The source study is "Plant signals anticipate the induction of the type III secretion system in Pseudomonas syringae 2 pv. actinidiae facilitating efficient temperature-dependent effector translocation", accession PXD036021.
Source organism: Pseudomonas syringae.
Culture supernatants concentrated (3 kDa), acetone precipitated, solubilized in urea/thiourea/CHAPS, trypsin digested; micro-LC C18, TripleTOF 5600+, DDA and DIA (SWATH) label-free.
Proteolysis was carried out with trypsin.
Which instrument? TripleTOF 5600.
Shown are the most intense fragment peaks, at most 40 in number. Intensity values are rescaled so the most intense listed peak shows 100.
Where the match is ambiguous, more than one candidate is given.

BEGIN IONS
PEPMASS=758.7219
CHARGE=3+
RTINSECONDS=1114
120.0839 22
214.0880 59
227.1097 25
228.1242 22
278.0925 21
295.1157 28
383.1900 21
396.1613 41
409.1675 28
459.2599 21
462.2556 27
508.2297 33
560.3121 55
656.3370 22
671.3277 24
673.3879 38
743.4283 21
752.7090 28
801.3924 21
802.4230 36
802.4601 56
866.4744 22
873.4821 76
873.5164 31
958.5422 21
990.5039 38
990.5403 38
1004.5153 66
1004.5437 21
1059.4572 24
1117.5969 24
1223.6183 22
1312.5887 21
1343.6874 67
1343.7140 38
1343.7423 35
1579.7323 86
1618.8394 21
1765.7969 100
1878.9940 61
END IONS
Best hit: FM[Oxidation]TFLM[Oxidation]KPEIMAEITNAVR
How sure: near certain
Lower-ranked matches: nothing close
Elemental formula: C101H164N24O29S3 | Bond coverage: 11 of 18 | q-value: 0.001 | Order taken from the database: F1-M2, M6-K7, P8-E9, A12-E13, N16-R19
Peaks accounted for: {"b_2": 295.1157, "b_3": 396.1613, "y_4": 459.2599, "y_5": 560.3121, "y_6": 673.3879, "prec-H2O^3": 752.7090, "y_14-NH3^2": 801.3924, "y_15^2": 866.4744, "y_8": 873.4821, "y_17^2": 990.5039, "y_9": 1004.5153, "y_10": 1117.5969, "y_12": 1343.6874, "y_14": 1618.8394, "y_16": 1878.9940}